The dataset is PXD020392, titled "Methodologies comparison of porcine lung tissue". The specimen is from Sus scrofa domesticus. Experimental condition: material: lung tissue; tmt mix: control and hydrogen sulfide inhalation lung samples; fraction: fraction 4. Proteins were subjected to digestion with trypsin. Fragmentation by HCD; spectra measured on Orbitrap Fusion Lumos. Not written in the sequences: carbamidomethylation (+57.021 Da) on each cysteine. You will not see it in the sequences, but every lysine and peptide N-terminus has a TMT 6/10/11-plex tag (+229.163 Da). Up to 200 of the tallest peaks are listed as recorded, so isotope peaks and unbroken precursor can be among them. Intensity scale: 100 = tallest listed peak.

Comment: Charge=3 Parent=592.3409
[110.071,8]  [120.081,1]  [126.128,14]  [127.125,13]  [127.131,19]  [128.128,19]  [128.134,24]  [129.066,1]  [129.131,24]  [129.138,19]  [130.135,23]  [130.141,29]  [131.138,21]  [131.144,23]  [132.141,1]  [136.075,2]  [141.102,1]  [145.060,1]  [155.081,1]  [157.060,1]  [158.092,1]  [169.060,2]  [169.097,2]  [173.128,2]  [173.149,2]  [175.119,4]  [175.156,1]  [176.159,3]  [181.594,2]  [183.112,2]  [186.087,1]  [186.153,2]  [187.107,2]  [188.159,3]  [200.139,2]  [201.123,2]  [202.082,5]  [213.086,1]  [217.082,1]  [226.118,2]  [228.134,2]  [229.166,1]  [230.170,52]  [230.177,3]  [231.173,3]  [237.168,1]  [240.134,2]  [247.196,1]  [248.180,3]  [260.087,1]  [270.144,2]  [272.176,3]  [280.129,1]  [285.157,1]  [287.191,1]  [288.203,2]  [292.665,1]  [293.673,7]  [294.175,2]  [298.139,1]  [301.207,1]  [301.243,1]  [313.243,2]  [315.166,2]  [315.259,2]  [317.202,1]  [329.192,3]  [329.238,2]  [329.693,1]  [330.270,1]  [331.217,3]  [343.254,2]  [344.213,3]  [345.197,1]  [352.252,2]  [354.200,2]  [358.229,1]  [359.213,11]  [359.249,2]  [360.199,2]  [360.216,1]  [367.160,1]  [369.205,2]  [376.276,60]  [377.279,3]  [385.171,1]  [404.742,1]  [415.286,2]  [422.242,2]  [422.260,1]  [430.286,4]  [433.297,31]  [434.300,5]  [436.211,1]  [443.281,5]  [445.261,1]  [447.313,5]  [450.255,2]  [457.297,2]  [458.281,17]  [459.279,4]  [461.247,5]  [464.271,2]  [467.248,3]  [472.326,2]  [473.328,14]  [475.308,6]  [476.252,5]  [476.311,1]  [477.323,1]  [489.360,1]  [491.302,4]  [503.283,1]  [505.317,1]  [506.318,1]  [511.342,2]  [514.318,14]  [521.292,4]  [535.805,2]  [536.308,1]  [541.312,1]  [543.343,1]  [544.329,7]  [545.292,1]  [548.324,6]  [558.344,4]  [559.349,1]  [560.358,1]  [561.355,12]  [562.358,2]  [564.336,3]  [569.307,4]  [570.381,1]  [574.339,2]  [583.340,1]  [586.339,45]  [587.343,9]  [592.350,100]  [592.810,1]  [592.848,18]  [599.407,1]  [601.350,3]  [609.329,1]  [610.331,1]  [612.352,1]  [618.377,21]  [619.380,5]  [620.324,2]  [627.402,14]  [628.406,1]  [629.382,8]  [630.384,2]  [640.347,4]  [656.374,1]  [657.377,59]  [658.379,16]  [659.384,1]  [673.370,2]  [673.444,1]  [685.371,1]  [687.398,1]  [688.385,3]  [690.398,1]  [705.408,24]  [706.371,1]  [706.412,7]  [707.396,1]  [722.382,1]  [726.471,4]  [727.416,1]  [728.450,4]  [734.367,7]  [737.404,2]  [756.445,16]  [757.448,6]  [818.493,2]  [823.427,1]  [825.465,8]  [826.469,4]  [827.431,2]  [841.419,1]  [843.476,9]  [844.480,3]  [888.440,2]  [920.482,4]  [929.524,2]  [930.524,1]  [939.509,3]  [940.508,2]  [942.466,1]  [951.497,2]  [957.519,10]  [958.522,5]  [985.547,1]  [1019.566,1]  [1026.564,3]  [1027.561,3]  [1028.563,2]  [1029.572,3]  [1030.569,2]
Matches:
1. EVQAVSNLSGQGK	0.99
Mods: only the fixed ones
Calculated monoisotopic mass: 1773.9991 Da
Error: +1.0 ppm
Backbone bonds with an ion: 12 of 12
Precursor neutral mass: 1774.001 Da
Residues whose order the peaks leave open: none
Marked peaks: 126.128 reporter, 127.125 reporter, 127.131 reporter, 128.128 reporter, 128.134 reporter, 129.131 reporter, 129.138 reporter, 130.135 reporter, 130.141 reporter, 131.138 reporter, 131.144 reporter, 132.141 reporter isotope, 145.060 internal-SG, 158.092 internal-GQ-CO, 169.097 internal-VS-H2O, 173.128 internal-LS-CO, 183.112 internal-LS-H2O, 186.087 internal-GQ, 187.107 internal-VS, 200.139 internal-VQ-CO, 201.123 internal-LS, 202.082 internal-SN, 228.134 internal-VQ, 230.170 cleaved tag, 231.173 cleaved tag isotope, 315.166 internal-SNL, 331.217 a1, 359.213 b1, 359.249 y1-NH3, 360.216 b1 isotope, 376.276 y1, 377.279 y1 isotope, 415.286 y2-H2O, 430.286 a2, 433.297 y2, 434.300 y2 isotope, 458.281 b2, 543.343 y3-H2O, 544.329 y3-NH3, 558.344 a3, 559.349 a3 isotope, 561.355 y3, 562.358 y3 isotope, 586.339 b3, 587.343 b3 isotope, 601.350 y4-NH3, 618.377 y4, 619.380 y4 isotope, 629.382 a4, 630.384 a4 isotope, 640.347 b4-NH3, 657.377 b4, 658.379 b4 isotope, 659.384 b4 2nd isotope, 687.398 y5-H2O, 688.385 y5-NH3, 705.408 y5, 706.412 y5 isotope, 728.450 a5, 756.445 b5, 757.448 b5 isotope, 818.493 y6, 825.465 b6-H2O, 826.469 b6-H2O isotope, 843.476 b6, 844.480 b6 isotope, 929.524 a7, 930.524 a7 isotope, 939.509 b7-H2O, 940.508 b7-H2O isotope, 957.519 b7, 958.522 b7 isotope, 1019.566 y8